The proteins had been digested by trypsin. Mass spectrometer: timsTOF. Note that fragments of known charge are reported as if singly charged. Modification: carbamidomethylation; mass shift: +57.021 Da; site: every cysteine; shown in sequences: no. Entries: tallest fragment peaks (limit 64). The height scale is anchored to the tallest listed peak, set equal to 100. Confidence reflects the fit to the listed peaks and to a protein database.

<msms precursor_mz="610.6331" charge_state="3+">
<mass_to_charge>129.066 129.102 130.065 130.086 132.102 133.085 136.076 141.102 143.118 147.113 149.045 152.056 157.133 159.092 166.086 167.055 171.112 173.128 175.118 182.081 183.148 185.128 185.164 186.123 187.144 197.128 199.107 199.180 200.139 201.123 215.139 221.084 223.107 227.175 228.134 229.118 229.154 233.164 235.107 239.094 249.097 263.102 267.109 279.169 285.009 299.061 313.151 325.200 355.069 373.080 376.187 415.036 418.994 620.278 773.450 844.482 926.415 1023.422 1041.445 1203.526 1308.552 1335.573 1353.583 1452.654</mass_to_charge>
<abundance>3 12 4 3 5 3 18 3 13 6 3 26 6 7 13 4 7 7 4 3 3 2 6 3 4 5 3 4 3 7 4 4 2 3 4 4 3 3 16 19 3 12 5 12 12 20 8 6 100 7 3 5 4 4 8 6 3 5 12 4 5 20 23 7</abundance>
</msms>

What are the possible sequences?
EHDFFHLDPTNVVLF, probability 99%

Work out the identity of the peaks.
| m/z | ion |
|---|---|
| 166.086 | y1 |
| 249.097 | b2-H2O |
| 267.109 | b2 |
| 279.169 | y2 |
| 620.278 | b10++ |
| 926.415 | b7 |
| 1023.422 | b8-H2O |
| 1041.445 | b8 |
| 1335.573 | b11-H2O |
| 1353.583 | b11 |
| 1452.654 | b12 |

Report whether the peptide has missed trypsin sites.
Missed sites: 0.

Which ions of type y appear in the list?
y1 and y2.

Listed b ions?
b2, b7, b8, b10, b11 and b12.